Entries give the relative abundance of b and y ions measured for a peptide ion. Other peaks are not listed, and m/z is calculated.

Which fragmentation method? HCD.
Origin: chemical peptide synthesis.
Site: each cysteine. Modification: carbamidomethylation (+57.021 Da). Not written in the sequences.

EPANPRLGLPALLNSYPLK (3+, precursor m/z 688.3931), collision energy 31
147.113;37.5 "y1"
227.103;30.6 "b2"
260.197;10.3 "y2"
357.250;85.0 "y3"
520.313;14.4 "y4"
558.327;100.0 "y10²⁺"
607.345;25.2 "y5"
721.388;79.4 "y6"
826.498;45.9 "y15²⁺"
834.472;83.2 "y7"
883.520;16.1 "y16²⁺"
919.038;14.6 "y17²⁺"
947.556;43.5 "y8"
948.526;29.4 "b9"
1018.593;25.3 "y9"
1115.646;38.6 "y10"
1116.616;40.4 "b11"

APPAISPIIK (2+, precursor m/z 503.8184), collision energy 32
147.113;50.0 "y1"
169.097;61.4 "b2"
260.197;27.4 "y2"
419.773;86.3 "y8²⁺"
468.300;27.4 "y9²⁺"
470.334;19.4 "y4"
557.366;21.6 "y5"
670.450;17.1 "y6"
741.487;26.2 "y7"
838.540;100.0 "y8"

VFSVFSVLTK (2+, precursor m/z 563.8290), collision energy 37
147.113;37.8 "y1"
247.144;92.1 "b2"
248.160;61.1 "y2"
334.176;62.4 "b3"
361.245;73.4 "y3"
460.313;20.1 "y4"
547.345;52.7 "y5"
694.413;75.2 "y6"
793.482;23.8 "y7"
880.514;100.0 "y8"
1027.582;28.5 "y9"